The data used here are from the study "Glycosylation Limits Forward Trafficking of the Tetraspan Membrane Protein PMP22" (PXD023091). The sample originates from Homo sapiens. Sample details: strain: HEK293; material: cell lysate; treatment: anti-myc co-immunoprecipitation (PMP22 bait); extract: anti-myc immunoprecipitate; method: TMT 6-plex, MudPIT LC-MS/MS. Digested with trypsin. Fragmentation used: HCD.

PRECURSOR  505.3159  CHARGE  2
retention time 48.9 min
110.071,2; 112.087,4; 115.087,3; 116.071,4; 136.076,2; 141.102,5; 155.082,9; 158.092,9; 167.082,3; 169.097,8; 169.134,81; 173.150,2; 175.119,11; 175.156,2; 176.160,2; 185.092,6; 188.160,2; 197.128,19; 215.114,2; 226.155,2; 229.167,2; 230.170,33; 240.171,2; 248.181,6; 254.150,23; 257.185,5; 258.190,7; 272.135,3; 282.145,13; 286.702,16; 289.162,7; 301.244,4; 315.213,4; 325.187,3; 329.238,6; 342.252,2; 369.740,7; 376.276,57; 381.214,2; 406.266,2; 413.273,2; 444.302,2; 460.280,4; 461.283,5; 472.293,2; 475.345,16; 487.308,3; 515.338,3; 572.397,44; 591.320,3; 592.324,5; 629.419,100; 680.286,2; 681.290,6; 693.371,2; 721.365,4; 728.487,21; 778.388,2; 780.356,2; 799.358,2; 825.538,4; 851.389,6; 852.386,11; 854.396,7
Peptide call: (ac)-AAPVGPVK(tmt) (secure)
Elemental formula: C44[13C]4H81N10[15N]O12; Calculated monoisotopic mass: 1008.6171 Da; Precursor error: +0.2 ppm; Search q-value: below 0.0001; From protein: Probable ATP-dependent RNA helicase DHX35 (DHX35, Q9H5Z1); Neutral mass: 1008.617 Da
Fragment assignments: 376.276 -> y1+, 475.345 -> y2+, 572.397 -> y3+, 629.419 -> y4+, 315.213 -> y4++, 728.487 -> y5+, 825.538 -> y6+, 413.273 -> y6++, 185.092 -> b2+, 282.145 -> b3+, 381.214 -> b4+, 167.082 -> b2-H2O+, 254.150 -> a3+, 141.102 -> internal AP-CO, 155.082 -> internal GP, 169.097 -> internal AP, 169.134 -> internal PV-CO, 197.128 -> internal PV, 325.187 -> internal APVG, 230.170 -> tag ion